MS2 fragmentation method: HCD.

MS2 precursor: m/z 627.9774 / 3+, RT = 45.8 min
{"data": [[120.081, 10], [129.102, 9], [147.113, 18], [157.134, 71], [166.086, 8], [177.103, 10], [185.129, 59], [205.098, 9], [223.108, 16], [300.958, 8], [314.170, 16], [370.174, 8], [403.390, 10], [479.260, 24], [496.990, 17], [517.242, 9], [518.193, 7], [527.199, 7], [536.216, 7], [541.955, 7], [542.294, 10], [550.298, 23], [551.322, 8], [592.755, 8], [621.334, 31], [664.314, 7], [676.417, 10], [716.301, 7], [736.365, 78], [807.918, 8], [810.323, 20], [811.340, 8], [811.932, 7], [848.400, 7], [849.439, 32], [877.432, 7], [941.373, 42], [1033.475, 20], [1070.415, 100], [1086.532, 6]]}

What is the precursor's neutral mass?
Mass (neutral) 1880.910 Da, computed as (m/z − 1.00728) × 3.

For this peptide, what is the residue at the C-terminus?
Residue: lysine (K).

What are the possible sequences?
FIKDC[Carbamidomethyl]PSGQLDAAGFQK [secure]

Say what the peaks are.
147.113 y1, 479.260 y4, 550.298 y5, 621.334 y6, 736.365 y7, 849.439 y8, 664.314 b5, 848.400 b7, 1033.475 b9, 517.242 b9 2+, 129.102 y1-H2O, 370.174 int(PSGQ), 120.081 imm. F

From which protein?
Neuronal calcium sensor 1 (NCS1, P62166), residues 34 to 50.

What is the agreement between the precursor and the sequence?
Calculated m/z 627.9770 implies an error of +0.7 ppm.

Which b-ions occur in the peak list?
b5, b7 and b9.

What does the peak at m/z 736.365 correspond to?
Ion y7 is the peak at m/z 736.365: the last 7 residues (DAAGFQK), charge 1+.